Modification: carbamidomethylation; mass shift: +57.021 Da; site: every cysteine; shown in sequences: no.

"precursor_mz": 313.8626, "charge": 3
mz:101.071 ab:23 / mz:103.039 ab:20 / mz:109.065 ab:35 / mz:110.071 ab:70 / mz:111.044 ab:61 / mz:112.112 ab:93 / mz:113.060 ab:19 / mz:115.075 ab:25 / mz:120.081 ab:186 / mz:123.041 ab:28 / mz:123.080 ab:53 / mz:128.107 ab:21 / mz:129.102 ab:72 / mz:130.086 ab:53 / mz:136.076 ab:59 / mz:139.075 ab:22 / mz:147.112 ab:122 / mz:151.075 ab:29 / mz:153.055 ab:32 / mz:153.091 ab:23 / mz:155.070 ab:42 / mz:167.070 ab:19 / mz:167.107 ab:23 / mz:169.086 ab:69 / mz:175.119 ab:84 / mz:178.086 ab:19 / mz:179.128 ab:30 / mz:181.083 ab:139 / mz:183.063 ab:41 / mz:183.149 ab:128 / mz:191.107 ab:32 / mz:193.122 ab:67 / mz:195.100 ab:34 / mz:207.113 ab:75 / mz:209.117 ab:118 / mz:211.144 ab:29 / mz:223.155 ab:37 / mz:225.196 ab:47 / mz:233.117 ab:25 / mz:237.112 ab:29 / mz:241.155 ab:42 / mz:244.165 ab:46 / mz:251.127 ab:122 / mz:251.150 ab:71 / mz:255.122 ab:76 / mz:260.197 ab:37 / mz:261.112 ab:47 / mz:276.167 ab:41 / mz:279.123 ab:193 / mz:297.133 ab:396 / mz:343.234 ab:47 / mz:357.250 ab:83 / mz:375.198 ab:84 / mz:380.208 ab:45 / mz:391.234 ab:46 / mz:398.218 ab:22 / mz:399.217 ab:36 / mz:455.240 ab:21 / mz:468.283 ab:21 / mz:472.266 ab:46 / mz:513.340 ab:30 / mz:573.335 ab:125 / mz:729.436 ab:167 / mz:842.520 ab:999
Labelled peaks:
* 175.119 = y1+ +R
* 276.167 = y2+ +T
* 573.335 = y5+ +PSI
* 729.436 = y6+ +R
* 842.520 = y7+ +I
* 211.144 = b2+ +PI
* 183.149 = a2+
Match: PIRPSITR - probable, 95%
Chemical formula: C41H74N14O11
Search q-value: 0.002
Order not fixed by the main ion series: P4-I6

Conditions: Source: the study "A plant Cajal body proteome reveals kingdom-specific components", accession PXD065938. The sample was taken from Nicotiana benthamiana. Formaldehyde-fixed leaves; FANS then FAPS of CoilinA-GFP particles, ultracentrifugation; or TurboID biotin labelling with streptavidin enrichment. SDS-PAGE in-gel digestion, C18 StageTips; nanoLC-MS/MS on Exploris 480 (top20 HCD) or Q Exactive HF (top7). Sample details: material: leaf nuclear fractions and isolated Cajal bodies; extract: fluorescence-activated sorted nuclei and particles, crosslink reversed; method: label-free, Orbitrap Exploris 480, top20 HCD; pooled peak list. For digestion, trypsin was used. Note that fragments of known charge are reported as if singly charged.